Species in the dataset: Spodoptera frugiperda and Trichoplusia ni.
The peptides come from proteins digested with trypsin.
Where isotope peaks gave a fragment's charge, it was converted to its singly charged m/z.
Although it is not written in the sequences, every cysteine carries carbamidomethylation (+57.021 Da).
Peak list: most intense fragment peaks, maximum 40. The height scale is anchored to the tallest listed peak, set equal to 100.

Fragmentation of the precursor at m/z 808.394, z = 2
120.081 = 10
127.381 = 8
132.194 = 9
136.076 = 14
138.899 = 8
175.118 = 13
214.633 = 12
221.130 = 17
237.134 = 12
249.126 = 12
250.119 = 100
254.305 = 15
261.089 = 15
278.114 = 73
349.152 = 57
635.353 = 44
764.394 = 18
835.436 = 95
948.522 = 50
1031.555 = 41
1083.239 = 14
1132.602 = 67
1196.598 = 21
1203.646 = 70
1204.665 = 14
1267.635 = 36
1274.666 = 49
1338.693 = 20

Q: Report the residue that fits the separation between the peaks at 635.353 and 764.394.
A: Peak-to-peak difference 129.041; matches glutamate (E), residue mass 129.043.

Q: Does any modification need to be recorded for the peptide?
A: Yes (oxidation on M6).

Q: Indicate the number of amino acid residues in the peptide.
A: A total of 14 residues.

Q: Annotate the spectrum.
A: [(250.12, "a2"), (835.44, "y7"), (278.11, "b2"), (1203.65, "y11-CH4SO"), (1132.60, "y10-CH4SO"), (349.15, "b3"), (948.52, "y8"), (635.35, "y5"), (1031.56, "y9-CH4SO"), (1267.64, "y11"), (1196.60, "y10"), (764.39, "y6"), (261.09, "b2-NH3"), (136.08, "imm(Y)"), (175.12, "y1"), (120.08, "imm(F)")]

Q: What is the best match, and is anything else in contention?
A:
1. NYAATM[Oxidation]IAEALFER (0.99)

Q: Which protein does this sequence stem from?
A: Torsin-1A (LOC113492519, A0A7E5VBX3, Trichoplusia ni), residues 121 to 134.

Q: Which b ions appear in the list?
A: b2 and b3.